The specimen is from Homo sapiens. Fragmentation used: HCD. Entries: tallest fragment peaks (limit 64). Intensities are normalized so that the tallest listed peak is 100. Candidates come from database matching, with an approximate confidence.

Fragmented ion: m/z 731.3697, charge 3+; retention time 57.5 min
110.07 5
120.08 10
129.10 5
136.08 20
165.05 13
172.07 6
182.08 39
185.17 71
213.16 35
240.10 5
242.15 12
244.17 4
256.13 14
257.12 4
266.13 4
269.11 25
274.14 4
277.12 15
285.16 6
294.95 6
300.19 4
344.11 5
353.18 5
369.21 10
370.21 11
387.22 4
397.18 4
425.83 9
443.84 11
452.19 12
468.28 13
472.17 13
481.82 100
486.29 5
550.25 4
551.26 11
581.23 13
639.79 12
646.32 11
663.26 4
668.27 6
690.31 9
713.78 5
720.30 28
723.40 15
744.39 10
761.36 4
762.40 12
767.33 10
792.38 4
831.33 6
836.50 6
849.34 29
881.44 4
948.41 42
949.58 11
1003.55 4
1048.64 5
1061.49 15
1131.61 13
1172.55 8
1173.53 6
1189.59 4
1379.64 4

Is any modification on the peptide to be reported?
No, there is none to report.

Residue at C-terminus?
Tyrosine, written Y.

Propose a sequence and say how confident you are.
LVSSVFELQQLVEGHQESY, probability 99%

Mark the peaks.
imm H: 110.07
imm F: 120.08
imm Y: 136.08
y1: 182.08
a2: 185.17
b2: 213.16
internal LQ: 242.15
internal VSS-H2O: 256.13
internal QQ: 257.12
internal HQ: 266.13
y2: 269.11
internal VSS: 274.14
internal FE: 277.12
b3: 300.19
b4-H2O: 369.21
internal LQQ: 370.21
b4: 387.22
internal EGHQ: 452.19
b5-H2O: 468.28
b5: 486.29
y6: 720.30
b7-H2O: 744.39
b7: 762.40
y7-H2O: 831.33
y7: 849.34
y8: 948.41
b9: 1003.55
y9: 1061.49
b10: 1131.61